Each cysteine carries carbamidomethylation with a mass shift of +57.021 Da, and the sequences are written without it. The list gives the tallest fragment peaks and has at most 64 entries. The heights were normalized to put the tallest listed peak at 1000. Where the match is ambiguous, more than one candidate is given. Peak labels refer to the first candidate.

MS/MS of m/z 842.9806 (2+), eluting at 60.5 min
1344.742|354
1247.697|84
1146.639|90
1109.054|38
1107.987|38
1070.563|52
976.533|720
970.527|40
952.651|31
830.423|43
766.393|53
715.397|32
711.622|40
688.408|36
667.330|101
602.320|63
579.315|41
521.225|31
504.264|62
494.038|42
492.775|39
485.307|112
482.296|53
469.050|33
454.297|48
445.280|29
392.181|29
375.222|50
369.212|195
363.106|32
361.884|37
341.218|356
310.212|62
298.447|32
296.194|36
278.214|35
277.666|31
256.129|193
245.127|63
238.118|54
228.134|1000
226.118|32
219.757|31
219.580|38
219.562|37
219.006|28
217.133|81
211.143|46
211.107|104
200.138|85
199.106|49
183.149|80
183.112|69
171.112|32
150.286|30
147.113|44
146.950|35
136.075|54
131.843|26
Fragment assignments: 136.075 imm Y | 147.113 y1 | 171.112 internal-GI | 183.149 internal-LP-CO | 199.106 internal-PT | 200.138 a2 | 211.107 b2-NH3 | 211.143 internal-LP | 228.134 b2 | 238.118 internal-PTG-H2O | 256.129 internal-PTG | 310.212 internal-PIV | 341.218 b3 | 369.212 internal-LPTG | 375.222 y3 | 392.181 internal-VYE | 504.264 y4 | 521.225 internal-YELD | 579.315 b6-NH3 | 602.320 internal-PIVYE | 667.330 y5 | 715.397 internal-PIVYEL | 766.393 y6 | 976.533 y8 | 1146.639 y10 | 1247.697 y11 | 1344.742 y12
Sequence: LNLPTGIPIVYELDK [0.99]
Calculated mass: 1683.9447 Da
Share of listed intensity explained: 75%
Backbone bonds with an ion: 10 of 14
Protein: Phosphoglycerate mutase 1 (Pgam1, Q9DBJ1)
Residues: 208-222
Organism: Mus musculus
Neutral mass: 1683.947 Da
Specificity: one end was not made by the enzyme

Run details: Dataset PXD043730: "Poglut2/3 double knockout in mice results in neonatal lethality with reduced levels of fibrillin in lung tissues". Taxon: Mus musculus. The peptides result from digestion with trypsin. Data were collected with HCD fragmentation on Q Exactive.